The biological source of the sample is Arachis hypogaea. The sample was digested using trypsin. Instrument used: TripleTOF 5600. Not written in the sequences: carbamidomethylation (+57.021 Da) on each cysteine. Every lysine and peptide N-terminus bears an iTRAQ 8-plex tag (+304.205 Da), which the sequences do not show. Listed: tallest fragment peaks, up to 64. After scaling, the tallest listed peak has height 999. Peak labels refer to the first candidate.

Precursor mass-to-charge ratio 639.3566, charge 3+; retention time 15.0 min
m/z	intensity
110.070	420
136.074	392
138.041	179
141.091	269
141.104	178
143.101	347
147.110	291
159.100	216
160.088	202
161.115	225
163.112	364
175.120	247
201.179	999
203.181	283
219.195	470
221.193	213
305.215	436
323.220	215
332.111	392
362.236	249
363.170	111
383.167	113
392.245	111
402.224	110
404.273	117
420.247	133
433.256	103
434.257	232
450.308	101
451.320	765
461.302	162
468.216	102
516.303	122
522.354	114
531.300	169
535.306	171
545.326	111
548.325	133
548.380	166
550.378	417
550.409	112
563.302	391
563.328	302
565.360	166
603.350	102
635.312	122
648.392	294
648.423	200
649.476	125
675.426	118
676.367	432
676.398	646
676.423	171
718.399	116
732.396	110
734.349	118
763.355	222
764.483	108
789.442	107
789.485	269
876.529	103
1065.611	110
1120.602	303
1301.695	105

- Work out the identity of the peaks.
  y1 451.320
y2 550.378
b1 362.236
b4 563.302
b5 676.398
b6 789.485
b7 876.529
b9 1120.602
cleaved tag 305.215

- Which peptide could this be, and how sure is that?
  1. GGSGLISEDM[Oxidation]VVK | 98%

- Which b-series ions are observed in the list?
  b1, b4, b5, b6, b7 and b9.

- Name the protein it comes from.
  NADH-cytochrome b5 reductase (Ahy_B10g100658, A0A444WXE2), residues 270 to 282.

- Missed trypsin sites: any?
  Zero missed sites.